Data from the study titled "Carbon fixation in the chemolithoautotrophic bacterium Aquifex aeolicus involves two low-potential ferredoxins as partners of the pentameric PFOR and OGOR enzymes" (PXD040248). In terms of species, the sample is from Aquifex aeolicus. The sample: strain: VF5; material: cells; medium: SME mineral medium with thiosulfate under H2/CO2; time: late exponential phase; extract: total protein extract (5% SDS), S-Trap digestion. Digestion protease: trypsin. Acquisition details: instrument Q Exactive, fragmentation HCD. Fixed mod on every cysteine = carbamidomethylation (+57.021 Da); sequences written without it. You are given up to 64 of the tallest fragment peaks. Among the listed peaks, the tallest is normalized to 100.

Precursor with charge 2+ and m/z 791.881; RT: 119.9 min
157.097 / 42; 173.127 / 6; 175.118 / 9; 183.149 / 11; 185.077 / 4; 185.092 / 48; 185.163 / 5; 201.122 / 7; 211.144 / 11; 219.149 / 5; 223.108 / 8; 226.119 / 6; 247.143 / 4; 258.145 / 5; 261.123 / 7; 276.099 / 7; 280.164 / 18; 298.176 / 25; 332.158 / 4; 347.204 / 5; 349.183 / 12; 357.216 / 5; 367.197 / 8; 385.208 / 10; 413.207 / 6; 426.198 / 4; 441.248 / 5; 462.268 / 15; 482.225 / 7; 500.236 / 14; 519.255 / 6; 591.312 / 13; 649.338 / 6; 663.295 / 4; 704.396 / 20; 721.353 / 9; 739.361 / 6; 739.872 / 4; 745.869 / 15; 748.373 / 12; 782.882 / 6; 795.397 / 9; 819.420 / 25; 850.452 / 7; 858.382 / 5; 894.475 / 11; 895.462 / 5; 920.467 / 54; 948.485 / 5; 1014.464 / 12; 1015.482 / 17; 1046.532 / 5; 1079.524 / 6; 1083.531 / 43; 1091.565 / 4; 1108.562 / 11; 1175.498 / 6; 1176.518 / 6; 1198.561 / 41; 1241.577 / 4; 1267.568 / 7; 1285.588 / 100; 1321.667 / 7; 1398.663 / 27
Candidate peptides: {"SPLSDYTDIELSSR": "99%"}
PTMs: none
Elemental formula: C67H107N17O27
Matched intensity: 73%
Cleavages seen: 12 of 13
Protein match: 3-dehydroquinate dehydratase (aroD, O66440)
Organism: Aquifex aeolicus
Measured neutral mass: 1581.747 Da
Termini: one end was not made by the enzyme
Matched peaks: y(11) at 1285.588, y(8) at 920.467, b(2) at 185.092, y(9) at 1083.531, a(2) at 157.097, y(10) at 1198.561, y(12) at 1398.663, b(3) at 298.176, y(7) at 819.420, y(6) at 704.396, b(3)-H2O at 280.164, y(4) at 462.268, b(5) at 500.236, y(5) at 591.312, y(3) at 349.183, y(13)++ at 748.373, int. PL-CO at 183.149, int. PL at 211.144, b(4) at 385.208, y(1) at 175.118, b(4)-H2O at 367.197, y(11)-H2O at 1267.568, b(5)-H2O at 482.225, int. LS at 201.122, precursor-H2O++ at 782.882, y(13)-H2O++ at 739.361, int. LS-CO at 173.127, a(4) at 357.216, b(6) at 663.295, y(3)-NH3 at 332.158